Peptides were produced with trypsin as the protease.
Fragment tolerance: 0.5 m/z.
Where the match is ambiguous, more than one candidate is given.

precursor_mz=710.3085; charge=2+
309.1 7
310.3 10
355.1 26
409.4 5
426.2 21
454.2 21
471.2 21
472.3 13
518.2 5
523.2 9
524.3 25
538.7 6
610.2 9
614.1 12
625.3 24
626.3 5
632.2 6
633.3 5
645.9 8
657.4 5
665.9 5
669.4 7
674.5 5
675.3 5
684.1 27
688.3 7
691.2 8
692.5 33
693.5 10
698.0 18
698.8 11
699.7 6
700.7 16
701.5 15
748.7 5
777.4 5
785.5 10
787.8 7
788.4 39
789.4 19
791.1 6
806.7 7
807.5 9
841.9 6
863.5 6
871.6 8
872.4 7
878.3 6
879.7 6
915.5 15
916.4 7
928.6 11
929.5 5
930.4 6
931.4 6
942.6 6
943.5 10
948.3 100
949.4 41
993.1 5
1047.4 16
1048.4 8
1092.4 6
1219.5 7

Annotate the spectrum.
310.3 (y2) | 355.1 (b4-H2O) | 454.2 (b5-H2O) | 524.3 (y4) | 610.2 (y10^2) | 625.3 (y5) | 626.3 (y5 M+1) | 632.2 (b6) | 645.9 (y11^2) | 777.4 (b7-H2O) | 788.4 (y6) | 789.4 (y6 M+1) | 878.3 (b8-H2O) | 930.4 (y7-H2O) | 948.3 (y7) | 949.4 (y7 M+1) | 1047.4 (y8) | 1048.4 (y8 M+1) | 1092.4 (b10-H2O) | 1219.5 (y10)

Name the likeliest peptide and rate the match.
- EAGDVC(cam)YTDVYK (near certain)

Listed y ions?
y2, y4, y5, y6, y7, y8, y10 and y11.

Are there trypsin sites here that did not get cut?
No missed sites.